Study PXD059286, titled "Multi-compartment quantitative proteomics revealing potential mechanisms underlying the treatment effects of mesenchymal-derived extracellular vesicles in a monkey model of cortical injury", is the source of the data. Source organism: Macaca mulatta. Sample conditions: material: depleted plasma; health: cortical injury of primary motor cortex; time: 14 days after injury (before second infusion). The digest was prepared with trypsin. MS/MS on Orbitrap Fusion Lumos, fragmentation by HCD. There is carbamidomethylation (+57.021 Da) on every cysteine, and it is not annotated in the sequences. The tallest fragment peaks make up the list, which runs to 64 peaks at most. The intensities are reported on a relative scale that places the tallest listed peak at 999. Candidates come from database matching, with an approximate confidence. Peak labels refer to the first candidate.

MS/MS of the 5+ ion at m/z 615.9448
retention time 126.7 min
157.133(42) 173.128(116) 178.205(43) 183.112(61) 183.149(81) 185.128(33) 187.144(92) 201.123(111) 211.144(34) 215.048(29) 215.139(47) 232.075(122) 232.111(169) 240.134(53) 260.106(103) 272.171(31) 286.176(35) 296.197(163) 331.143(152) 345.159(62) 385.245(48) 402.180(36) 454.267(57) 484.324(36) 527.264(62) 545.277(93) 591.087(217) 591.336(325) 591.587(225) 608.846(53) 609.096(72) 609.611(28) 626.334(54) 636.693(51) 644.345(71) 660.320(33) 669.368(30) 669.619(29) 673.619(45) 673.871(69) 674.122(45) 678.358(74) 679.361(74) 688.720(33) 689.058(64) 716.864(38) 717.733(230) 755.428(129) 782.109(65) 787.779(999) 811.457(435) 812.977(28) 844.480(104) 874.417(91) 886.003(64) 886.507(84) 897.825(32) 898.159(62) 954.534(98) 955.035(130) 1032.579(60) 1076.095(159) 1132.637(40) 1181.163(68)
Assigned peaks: y2 (272.171) | y4 (484.324) | y14^2+ (886.003) | y15^2+ (954.534) | y15^3+ (636.693) | y17^2+ (1032.579) | y17^3+ (688.720) | y18^2+ (1076.095) | y18^3+ (717.733) | y19^2+ (1132.637) | y19^3+ (755.428) | y20^2+ (1181.163) | y20^3+ (787.779) | y21^3+ (811.457) | y22^3+ (844.480) | y23^3+ (897.825) | b2 (201.123) | b4 (385.245) | b5 (545.277) | b6 (644.345) | b2-H2O (183.112) | b3-H2O (296.197) | b5-H2O (527.264) | b6-H2O (626.334) | a2 (173.128) | internal LA-CO (157.133) | internal PL-CO (183.149) | internal LA (185.128) | internal TL-CO (187.144) | internal PL (211.144) | internal TL (215.139) | internal AC (232.075) | internal CV-CO (232.111) | internal CV (260.106) | internal TLA (286.176) | internal ACV (331.143) | internal LAC (345.159) | internal ACVA (402.180) | internal PLSGV (454.267) | y17^3+ iso1 (689.058) | y14^2+ iso1 (886.507) | y23^3+ iso1 (898.159) | y15^2+ iso1 (955.035)
First choice: VTLACVAPLSGVHFQLWRGEKELLVPR
Match confidence: 75%
Measured neutral mass: 3074.688 Da